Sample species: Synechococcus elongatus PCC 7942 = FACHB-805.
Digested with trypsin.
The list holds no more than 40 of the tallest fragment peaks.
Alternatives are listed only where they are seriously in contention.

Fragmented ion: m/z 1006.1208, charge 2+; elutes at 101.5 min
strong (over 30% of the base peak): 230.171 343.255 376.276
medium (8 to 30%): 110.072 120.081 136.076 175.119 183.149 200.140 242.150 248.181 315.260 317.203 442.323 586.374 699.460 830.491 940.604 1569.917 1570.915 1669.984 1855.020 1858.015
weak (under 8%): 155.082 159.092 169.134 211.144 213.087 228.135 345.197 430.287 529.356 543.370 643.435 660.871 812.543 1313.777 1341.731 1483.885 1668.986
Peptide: [TMT6plex]-LVSGILQIQPLFNIAR (99%)
Elemental formula: C91[13C]4H160N23[15N]O23; Intensity explained: 52%; Cleavages seen: 9 of 15; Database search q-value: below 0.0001; Neutral mass: 2010.227 Da; Residues whose order the peaks leave open: I8-Q9, P10-A15
Ions assigned:
175.119 y1
830.491 y7
1569.917 y14
1668.986 y15
343.255 b1
442.323 b2
529.356 b3
586.374 b4
699.460 b5
812.543 b6
940.604 b7
315.260 a1
120.081 imm F
230.171 intact tag
1570.915 y14 13C